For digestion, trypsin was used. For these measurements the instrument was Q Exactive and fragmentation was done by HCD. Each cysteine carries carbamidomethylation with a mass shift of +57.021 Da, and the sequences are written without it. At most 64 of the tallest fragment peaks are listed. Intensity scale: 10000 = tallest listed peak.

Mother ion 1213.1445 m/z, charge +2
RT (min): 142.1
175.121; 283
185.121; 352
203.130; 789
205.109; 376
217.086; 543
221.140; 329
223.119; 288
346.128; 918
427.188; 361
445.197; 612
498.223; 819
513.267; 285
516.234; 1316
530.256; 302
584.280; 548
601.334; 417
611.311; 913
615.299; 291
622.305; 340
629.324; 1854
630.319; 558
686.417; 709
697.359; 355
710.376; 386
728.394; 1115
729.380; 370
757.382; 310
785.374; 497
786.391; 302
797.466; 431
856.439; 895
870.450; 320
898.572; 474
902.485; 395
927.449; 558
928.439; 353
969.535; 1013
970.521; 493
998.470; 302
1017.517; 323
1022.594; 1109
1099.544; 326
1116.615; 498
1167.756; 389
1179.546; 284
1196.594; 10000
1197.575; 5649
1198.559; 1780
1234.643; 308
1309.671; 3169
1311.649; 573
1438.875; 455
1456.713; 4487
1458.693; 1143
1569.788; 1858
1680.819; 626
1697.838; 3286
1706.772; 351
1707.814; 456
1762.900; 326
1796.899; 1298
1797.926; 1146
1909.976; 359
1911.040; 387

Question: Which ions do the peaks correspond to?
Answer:
m/z 175.121: y1+
m/z 622.305: y5+
m/z 785.374: y6+
m/z 927.449: y8+
m/z 998.470: y9+
m/z 1099.544: y10+
m/z 1196.594: y11+
m/z 1309.671: y12+
m/z 1456.713: y13+
m/z 1569.788: y14+
m/z 1697.838: y15+
m/z 217.086: b2+
m/z 346.128: b3+
m/z 445.197: b4+
m/z 516.234: b5+
m/z 629.324: b6+
m/z 728.394: b7+
m/z 856.439: b8+
m/z 969.535: b9+
m/z 1116.615: b10+
m/z 1179.546: y11-NH3+
m/z 1680.819: y15-NH3+
m/z 427.188: b4-H2O+
m/z 498.223: b5-H2O+
m/z 611.311: b6-H2O+
m/z 710.376: b7-H2O+

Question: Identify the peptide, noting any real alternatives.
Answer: SEEVALVQLFLPTAAAYTCVSR - 0.99

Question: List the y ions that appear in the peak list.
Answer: y1, y5, y6, y8, y9, y10, y11, y12, y13, y14 and y15.